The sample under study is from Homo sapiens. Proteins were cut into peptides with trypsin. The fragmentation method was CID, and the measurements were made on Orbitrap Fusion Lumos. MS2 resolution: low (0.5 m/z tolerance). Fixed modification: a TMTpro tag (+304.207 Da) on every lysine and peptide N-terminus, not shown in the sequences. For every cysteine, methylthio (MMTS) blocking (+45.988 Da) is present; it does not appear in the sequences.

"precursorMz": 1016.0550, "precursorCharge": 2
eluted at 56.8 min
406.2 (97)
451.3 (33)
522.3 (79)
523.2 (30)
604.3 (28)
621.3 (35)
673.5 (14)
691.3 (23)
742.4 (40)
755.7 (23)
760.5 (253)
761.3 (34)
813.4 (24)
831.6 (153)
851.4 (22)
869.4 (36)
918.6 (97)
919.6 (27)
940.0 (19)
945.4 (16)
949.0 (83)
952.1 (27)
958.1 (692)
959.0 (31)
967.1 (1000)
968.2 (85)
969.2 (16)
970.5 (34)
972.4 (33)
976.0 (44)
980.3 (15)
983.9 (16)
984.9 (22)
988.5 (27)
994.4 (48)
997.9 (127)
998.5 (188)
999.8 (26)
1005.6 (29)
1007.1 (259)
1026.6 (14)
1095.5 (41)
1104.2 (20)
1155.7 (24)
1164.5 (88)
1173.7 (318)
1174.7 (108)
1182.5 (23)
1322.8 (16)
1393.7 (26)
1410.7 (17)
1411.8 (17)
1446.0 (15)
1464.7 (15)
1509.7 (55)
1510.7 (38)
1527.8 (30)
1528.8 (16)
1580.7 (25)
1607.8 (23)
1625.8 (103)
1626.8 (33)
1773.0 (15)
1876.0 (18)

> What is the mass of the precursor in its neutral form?
2030.095 Da, obtained as 2 × (m/z − 1.00728).

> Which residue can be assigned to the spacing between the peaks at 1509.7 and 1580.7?
The gap is 71.0, which matches alanine (A), residue mass 71.0.

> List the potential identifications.
TPTSS(+79.97)PASSPLVAK
How sure: secure, 98%

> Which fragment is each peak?
y1 (451.3), y2 (522.3), y3 (621.3), y5 (831.6), y6 (918.6), y7 (1005.6), y9 (1173.7), y13 (1625.8), b1 (406.2), b4 (691.3), b12 (1509.7), b13 (1580.7), y7-17 (988.5), y9-18 (1155.7), y13-98 (1527.8), y13-18 (1607.8), b5-98 (760.5), b8-18 (1095.5), b9-18 (1182.5), b11-17 (1393.7), b12-98 (1411.8), a7 (998.5), prec-98(2+) (967.1), prec-18(2+) (1007.1), y2+i (523.2), b5-98+i (761.3), y6+i (919.6), y9+i (1174.7), y13+i (1626.8)

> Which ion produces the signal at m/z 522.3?
m/z 522.3 is identified as y2, representing the last 2 residues (AK), charge 1+.

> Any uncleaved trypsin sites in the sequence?
Count: 0.